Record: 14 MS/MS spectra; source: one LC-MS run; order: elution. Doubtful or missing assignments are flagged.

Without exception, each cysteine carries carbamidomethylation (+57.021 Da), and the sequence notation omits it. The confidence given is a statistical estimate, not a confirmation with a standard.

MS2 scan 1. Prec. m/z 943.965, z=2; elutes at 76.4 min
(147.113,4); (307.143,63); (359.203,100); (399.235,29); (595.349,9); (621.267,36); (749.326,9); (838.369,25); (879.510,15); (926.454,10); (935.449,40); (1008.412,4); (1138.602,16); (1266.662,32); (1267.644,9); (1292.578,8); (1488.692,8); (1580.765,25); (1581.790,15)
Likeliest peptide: RLEPVGQVCVQGQECK
Confidence: 90%
Share of listed intensity explained: 65% | Stretches of unproven order: R1-E3, P4-V5, G6-V8, C9-V10, G12-E14
Matched peaks:
y1+: 147.11
y2+: 307.14
b3+: 399.24
b5+: 595.35
y5+: 621.27
y6+: 749.33
b8+: 879.51
precursor-NH3++: 935.45
y8+: 1008.41
b10+: 1138.60
b11+: 1266.66
y11+: 1292.58
y13+: 1488.69
b14+: 1580.77

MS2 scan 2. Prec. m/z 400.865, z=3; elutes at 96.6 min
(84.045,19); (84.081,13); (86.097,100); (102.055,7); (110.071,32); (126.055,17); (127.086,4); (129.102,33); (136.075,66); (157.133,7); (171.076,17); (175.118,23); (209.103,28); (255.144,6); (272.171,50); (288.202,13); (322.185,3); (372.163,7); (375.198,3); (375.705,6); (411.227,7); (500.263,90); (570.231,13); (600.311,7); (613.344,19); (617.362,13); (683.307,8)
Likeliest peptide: ESYAHLPMPR
Confidence: 99%
Share of listed intensity explained: 79% | Stretches of unproven order: E1-Y3, P7-M8
Matched peaks:
imm. E-H2O: 84.05
imm. L/I: 86.10
a1+: 102.06
imm. H: 110.07
imm. Y: 136.08
y1+: 175.12
int(AH): 209.10
y2-NH3+: 255.14
y2+: 272.17
int(AHL): 322.19
int(YAH): 372.16
y6++: 375.71
y7++: 411.23
y4+: 500.26
b5-H2O+: 570.23
y5+: 613.34
b6-H2O+: 683.31

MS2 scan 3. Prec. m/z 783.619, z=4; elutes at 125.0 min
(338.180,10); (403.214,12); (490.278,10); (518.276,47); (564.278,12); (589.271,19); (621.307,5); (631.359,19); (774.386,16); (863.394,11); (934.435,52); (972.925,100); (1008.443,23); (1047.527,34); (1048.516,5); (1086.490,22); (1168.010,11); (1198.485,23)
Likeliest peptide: QKANQNLYGVAPYQETKGEEYMGEPMR
Confidence: 90%
Share of listed intensity explained: 49% | Stretches of unproven order: Q1-L7, G9-V10, P12-K17, G18-M22, G23-E24, P25-R27
Matched peaks:
y3+: 403.21
y5+: 589.27
y16++: 972.93
y17++: 1008.44
y19++: 1086.49
y20++: 1168.01
y10+: 1198.49

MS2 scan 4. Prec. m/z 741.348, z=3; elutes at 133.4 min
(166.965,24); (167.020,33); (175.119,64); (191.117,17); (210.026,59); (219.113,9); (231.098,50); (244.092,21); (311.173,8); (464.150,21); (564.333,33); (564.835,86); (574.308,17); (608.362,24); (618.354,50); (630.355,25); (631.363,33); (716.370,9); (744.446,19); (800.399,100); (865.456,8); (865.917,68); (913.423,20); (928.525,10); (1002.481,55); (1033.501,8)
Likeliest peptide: FASWMGGDRDGNPNVTAAVTR
Confidence: 90%
Share of listed intensity explained: 44% | Stretches of unproven order: F1-A2, S3-W4, G6-N12, P13-V15, T16-T20
Matched peaks:
y1+: 175.12
a2+: 191.12
b2+: 219.11
int(PNV): 311.17
y6+: 618.35
y16++: 800.40
y17++: 865.92
y9+: 928.53
y19++: 1002.48

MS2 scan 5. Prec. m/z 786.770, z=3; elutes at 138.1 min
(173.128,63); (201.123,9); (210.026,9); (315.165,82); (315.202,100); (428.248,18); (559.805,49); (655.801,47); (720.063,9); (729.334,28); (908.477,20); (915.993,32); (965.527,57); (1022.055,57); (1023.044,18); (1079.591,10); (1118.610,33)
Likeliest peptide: SLNIVDKVIQEPLGGAHRDPAK via the M+1 peak
Confidence: 90%
Share of listed intensity explained: 81% | Stretches of unproven order: S1-L2, D6-E11, P12-L13, G14-D19, P20-K22
Matched peaks:
a2+: 173.13
b2+: 201.12
b3+: 315.17
y3+: 315.20
b4+: 428.25
y11++: 559.81
y9+: 908.48
y17++: 915.99
y18++: 965.53
b19++: 1022.06
y11+: 1118.61

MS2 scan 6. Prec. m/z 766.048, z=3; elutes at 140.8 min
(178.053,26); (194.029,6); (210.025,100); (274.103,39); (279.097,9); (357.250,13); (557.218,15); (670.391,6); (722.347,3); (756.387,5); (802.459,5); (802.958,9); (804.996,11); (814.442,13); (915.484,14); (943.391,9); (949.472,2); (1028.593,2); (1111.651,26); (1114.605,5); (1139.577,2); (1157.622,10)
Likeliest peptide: TGDLPTENDPVELTNQNTPLK
Confidence: 90%
Share of listed intensity explained: 34% | Stretches of unproven order: T1-D3, L4-D9, P10-V11, N15-T18, P19-K21
Matched peaks:
b3+: 274.10
y3+: 357.25
int(PTEND): 557.22
y7+: 814.44
y8+: 915.48
b9+: 943.39
y9+: 1028.59
y10+: 1157.62

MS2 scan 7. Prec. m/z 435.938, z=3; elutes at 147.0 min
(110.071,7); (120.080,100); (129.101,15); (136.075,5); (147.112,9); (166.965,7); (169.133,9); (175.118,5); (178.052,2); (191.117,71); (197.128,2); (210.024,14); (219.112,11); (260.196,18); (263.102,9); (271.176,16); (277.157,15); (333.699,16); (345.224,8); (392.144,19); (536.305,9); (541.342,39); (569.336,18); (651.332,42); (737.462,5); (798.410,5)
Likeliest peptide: ALRDLPVPVLGR
Confidence: 90%
Share of listed intensity explained: 23% | Stretches of unproven order: A1-L5, P8-V9, L10-G11
Matched peaks:
y1+: 175.12
y5++: 271.18
b6++: 333.70
y3+: 345.22
y5+: 541.34
b5+: 569.34
y7+: 737.46

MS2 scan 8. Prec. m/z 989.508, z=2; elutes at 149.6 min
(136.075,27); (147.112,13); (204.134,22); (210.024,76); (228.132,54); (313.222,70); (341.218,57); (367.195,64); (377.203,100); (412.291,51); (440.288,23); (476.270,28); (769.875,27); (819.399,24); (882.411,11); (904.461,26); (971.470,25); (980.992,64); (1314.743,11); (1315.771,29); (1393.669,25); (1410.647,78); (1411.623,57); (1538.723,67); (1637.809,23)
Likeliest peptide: GLGLVKDDANIENYVTEK
Confidence: 99%
Share of listed intensity explained: 71% | Stretches of unproven order: G1-L2, D7-I11, E12-Y14, T16-E17
Matched peaks:
imm. Y: 136.08
y1+: 147.11
b3+: 228.13
a4+: 313.22
b4+: 341.22
y3+: 377.20
a5+: 412.29
b5+: 440.29
y4+: 476.27
y13++: 769.88
y14++: 819.40
y7+: 882.41
y16++: 904.46
precursor-NH3++: 980.99
y12+: 1410.65
y13+: 1538.72
y14+: 1637.81

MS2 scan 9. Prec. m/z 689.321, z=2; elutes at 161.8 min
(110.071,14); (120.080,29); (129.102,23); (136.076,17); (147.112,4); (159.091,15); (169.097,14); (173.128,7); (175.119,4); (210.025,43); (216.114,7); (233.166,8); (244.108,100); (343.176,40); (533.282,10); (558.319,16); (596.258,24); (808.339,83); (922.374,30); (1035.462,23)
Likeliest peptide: GWVLNPDGCGFR
Confidence: 99%
Share of listed intensity explained: 69% | Stretches of unproven order: G1-W2, P6-D7, G8-F11
Matched peaks:
imm. F: 120.08
imm. W: 159.09
y1+: 175.12
a2+: 216.11
b2+: 244.11
b3+: 343.18
y5+: 596.26
y7+: 808.34
y8+: 922.37
y9+: 1035.46

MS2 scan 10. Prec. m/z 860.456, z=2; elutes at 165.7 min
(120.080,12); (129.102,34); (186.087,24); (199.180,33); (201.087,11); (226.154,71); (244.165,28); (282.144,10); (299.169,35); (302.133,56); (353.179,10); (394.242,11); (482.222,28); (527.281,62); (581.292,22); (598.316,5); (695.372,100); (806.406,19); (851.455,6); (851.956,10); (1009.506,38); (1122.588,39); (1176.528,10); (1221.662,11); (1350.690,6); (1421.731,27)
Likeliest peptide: QGIAEVLWQPAPKPEG
Confidence: 99%
Share of listed intensity explained: 84% | Stretches of unproven order: Q1-G2, W8-Q9, P12-K13, P14-G16
Matched peaks:
b2+: 186.09
int(AE): 201.09
int(PK): 226.15
b3-NH3+: 282.14
b3+: 299.17
y3+: 302.13
b4-NH3+: 353.18
int(PAPK): 394.24
b5-NH3+: 482.22
y5+: 527.28
b6-NH3+: 581.29
b6+: 598.32
y7+: 695.37
y8-NH3+: 806.41
precursor-H2O++: 851.46
precursor-H2O++ isotope: 851.96
y9+: 1009.51
b10+: 1122.59
y11+: 1221.66
y12+: 1350.69
y13+: 1421.73

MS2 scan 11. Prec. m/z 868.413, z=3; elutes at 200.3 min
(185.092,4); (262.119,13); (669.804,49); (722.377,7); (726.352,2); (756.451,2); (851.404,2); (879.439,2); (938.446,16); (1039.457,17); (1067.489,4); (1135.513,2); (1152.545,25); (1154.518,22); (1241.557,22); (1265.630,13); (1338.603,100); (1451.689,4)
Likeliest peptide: FNFDNKSWILPSSESEFEEGIK
Confidence: 90%
Share of listed intensity explained: 99% | Stretches of unproven order: F1-N2, F3-W8, F17-K22
Matched peaks:
int(PS): 185.09
b2+: 262.12
y12++: 669.80
y6+: 722.38
y13++: 726.35
y7+: 851.40
y8+: 938.45
b8+: 1039.46
y9+: 1067.49
b9-NH3+: 1135.51
b9+: 1152.55
y10+: 1154.52
y11+: 1241.56
b10+: 1265.63
y12+: 1338.60
y13+: 1451.69

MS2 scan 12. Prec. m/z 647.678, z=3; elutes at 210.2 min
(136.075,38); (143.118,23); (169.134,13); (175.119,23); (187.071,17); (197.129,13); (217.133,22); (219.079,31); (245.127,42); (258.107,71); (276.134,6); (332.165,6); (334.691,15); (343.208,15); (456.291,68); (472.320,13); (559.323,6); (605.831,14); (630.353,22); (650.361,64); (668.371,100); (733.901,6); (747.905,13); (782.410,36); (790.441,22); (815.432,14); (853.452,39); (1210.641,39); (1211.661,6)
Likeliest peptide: ADAVAFGVPFIANPDLPAR
Confidence: 99%
Share of listed intensity explained: 70% | Stretches of unproven order: A1-D2, V4-V8, P9-I11, P14-D15, P17-A18
Matched peaks:
int(VP-CO): 169.13
y1+: 175.12
b2+: 187.07
int(VP): 197.13
int(PF-CO): 217.13
int(PF): 245.13
b3+: 258.11
int(AFG): 276.13
y6++: 334.69
y3+: 343.21
y4+: 456.29
y11++: 605.83
y6-H2O+: 650.36
y6+: 668.37
y7+: 782.41
y8+: 853.45

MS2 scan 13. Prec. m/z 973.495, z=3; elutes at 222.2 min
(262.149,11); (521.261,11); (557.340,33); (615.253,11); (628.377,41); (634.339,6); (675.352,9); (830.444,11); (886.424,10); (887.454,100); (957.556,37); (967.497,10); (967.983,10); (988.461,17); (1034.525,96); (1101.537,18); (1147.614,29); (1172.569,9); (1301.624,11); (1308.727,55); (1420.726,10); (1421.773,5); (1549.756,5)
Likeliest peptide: EAYHNPYLLAEVDQQLFGSTAPVVTR
Confidence: 60%
Matched peaks:
b5+: 615.25
b15++: 886.42
precursor-H2O+++: 967.50
b8+: 988.46
b9+: 1101.54
b10+: 1172.57
b11+: 1301.62

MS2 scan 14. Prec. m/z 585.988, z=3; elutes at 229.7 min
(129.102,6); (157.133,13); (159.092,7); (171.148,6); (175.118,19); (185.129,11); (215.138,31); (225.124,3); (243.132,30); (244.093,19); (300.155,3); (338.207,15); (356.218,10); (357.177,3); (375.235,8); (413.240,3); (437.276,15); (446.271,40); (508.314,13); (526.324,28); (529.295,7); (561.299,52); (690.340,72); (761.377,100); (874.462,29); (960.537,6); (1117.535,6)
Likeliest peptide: ELIVAIDQLAEDASLR
Confidence: 50%
Other candidates: ELIVALDQLAEDASLR, 50%
These differ only by I and L, which have the same mass.
Matched peaks, taking the likeliest candidate:
int(AI-CO): 157.13
y1+: 175.12
int(AI): 185.13
a2+: 215.14
b2-H2O+: 225.12
b2+: 243.13
int(DQ): 244.09
int(AID): 300.16
b3-H2O+: 338.21
b3+: 356.22
int(IDQ): 357.18
y3+: 375.24
b4-H2O+: 437.28
y4+: 446.27
b5-H2O+: 508.31
b5+: 526.32
y5+: 561.30
y6+: 690.34
y7+: 761.38
y8+: 874.46
y10+: 1117.54

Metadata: The specimen is from Pseudomonas putida KT2440. Recorded for this sample: strain: PaW85 (KT2440 isogenic); material: whole cells; genotype: truA deletion; medium: M9 glucose + casamino acids; time: mid-log phase. Protease: trypsin. The measurements were made on LTQ Orbitrap XL.